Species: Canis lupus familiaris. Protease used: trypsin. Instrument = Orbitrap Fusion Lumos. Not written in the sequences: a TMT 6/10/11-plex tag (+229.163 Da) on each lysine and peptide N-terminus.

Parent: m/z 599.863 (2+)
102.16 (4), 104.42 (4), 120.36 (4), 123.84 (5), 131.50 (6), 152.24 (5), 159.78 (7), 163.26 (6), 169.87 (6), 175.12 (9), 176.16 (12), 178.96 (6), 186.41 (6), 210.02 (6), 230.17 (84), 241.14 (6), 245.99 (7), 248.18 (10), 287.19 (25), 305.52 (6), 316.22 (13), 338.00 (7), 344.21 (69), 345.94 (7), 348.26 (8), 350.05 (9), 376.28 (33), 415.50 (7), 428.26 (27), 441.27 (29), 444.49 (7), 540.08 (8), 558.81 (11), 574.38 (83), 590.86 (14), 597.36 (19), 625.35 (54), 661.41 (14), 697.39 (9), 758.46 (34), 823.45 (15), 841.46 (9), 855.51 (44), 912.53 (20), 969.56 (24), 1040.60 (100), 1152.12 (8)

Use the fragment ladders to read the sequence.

The precursor's neutral mass is 1197.711 Da, given m/z 599.863 and charge 2+.

Stepping through the y ions from the C-terminus, beginning from water plus a proton (19.018):
y1 376.28: +357.26 = K(+229.16)
y3 574.38: +198.10 = a gap that fits P + T (order open)
y4 661.41: +87.03 = S
y5 758.46: +97.05 = P
y6 855.51: +97.05 = P
y7 912.53: +57.02 = G
From the final y ion to the whole peptide (MH+): 286.19 = G with the terminal +229.16

b ions in order from the N-terminus, measured from a proton (1.007):
b1 287.19: +286.18 = G with the terminal +229.16
b2 344.21: +57.02 = G
b3 441.27: +97.06 = P
b5 625.35: +184.08 = a gap that fits P + S (order open)
b7 823.45: +198.10 = a gap that fits P + T (order open)
Step from the last b ion to MH+ less water: 357.26 = K(+229.16)

From these steps alone: GGPPS{198.10}K.

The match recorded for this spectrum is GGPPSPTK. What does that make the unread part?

The gap of 198.10 is PT, calculated 198.100.
Peptide mass: 1197.712 Da (calculated).

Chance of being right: 99%
Peak assignments: 376.28 is y1; 574.38 is y3; 661.41 is y4; 758.46 is y5; 855.51 is y6; 428.26 is y6++; 912.53 is y7; 287.19 is b1; 344.21 is b2; 441.27 is b3; 625.35 is b5; 823.45 is b7; 316.22 is a2; 597.36 is a5; 590.86 is precursor-H2O++; 230.17 is whole tag